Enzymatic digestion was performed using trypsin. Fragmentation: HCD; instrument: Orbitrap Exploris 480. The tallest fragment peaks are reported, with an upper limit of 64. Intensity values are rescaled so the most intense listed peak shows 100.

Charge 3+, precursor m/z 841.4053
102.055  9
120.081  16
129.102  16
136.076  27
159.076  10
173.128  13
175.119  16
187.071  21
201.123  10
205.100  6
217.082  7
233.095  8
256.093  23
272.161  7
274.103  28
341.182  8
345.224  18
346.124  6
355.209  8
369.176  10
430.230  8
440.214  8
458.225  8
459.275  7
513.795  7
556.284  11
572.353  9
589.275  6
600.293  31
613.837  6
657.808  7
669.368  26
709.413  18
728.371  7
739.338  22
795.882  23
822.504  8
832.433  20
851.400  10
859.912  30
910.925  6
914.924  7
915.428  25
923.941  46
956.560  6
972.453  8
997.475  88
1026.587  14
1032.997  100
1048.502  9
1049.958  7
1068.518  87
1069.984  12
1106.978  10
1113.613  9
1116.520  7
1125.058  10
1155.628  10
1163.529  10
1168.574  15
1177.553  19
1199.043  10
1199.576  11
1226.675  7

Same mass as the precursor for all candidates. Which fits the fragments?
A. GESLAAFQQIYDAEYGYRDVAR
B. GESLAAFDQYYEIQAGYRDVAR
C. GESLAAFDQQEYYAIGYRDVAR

GESLAAFQQIYDAEYGYRDVAR, labeled A.

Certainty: almost certain
Identified fragments: 102.06 imm(E), 120.08 imm(F), 136.08 imm(Y), 159.08 a2, 173.13 internal SL-CO, 175.12 y1, 187.07 b2, 201.12 internal SL, 217.08 internal ES, 256.09 b3-H2O, 272.16 internal SLA, 274.10 b3, 345.22 y3, 369.18 b4-H2O, 430.23 a5, 440.21 b5-H2O, 458.23 b5, 600.29 y10++, 657.81 y11++, 739.34 y12++, 795.88 y13++, 851.40 y14-NH3++, 859.91 y14++, 914.92 y15-H2O++, 915.43 b9-NH3, 923.94 y15++, 997.48 y16++, 1033.00 y17++, 1068.52 y18++, 1125.06 y19++, 1168.57 y20++, 1199.58 y10
Probably co-isolated: RSPQSLYSEEIATMEGGHEELYNQNDAEGFIHLNGLR (5+), giving 556.28 b5, 572.35 y5, 669.37 b6, 709.41 y6, 832.43 b7, 1026.59 y9, 1048.50 b9, 1155.63 y10, 1177.55 b10